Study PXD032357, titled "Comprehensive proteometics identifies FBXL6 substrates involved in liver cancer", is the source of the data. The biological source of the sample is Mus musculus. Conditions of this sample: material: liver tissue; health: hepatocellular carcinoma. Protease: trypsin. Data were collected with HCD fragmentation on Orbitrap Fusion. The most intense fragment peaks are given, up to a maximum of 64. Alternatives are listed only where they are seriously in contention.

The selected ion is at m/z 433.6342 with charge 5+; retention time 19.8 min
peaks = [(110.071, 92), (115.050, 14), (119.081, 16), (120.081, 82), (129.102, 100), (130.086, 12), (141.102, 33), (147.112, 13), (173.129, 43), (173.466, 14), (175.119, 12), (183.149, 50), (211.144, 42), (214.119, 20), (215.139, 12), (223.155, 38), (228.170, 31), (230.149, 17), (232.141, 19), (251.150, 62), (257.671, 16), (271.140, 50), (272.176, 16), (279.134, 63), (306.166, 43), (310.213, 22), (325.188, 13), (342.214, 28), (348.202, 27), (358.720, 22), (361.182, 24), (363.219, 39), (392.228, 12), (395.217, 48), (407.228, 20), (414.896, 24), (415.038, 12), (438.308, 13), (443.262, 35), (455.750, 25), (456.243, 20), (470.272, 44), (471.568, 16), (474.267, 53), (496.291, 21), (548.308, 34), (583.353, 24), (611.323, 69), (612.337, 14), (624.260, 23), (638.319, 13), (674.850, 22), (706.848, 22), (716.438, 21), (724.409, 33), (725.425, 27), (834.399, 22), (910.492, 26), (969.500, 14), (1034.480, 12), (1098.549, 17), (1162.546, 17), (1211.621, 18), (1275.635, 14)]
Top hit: VK(gg)TVPLHLEEDIRPEM(ox)K
Confidence: 0.90
Lower-ranked matches: nothing close
Modifications: a diglycine remnant of ubiquitin on K2 and oxidation on M16 | Chemical formula: C94H158N26O30S | Calculated monoisotopic mass: 2163.1358 Da | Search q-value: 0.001 | Organism: Mus musculus
Fragment annotation:
m/z 110.071: imm(H)
m/z 129.102: y1-H2O
m/z 130.086: y1-NH3
m/z 147.112: y1
m/z 230.149: y2-CH4SO
m/z 325.188: b2-NH3
m/z 342.214: b2
m/z 363.219: y6-CH4SO++
m/z 395.217: y6++
m/z 443.262: b3
m/z 471.568: y11+++
m/z 638.319: y10++
m/z 674.850: y11-CH4SO++
m/z 706.848: y11++
m/z 969.500: y8-CH4SO
m/z 1098.549: y9-CH4SO
m/z 1162.546: y9
m/z 1275.635: y10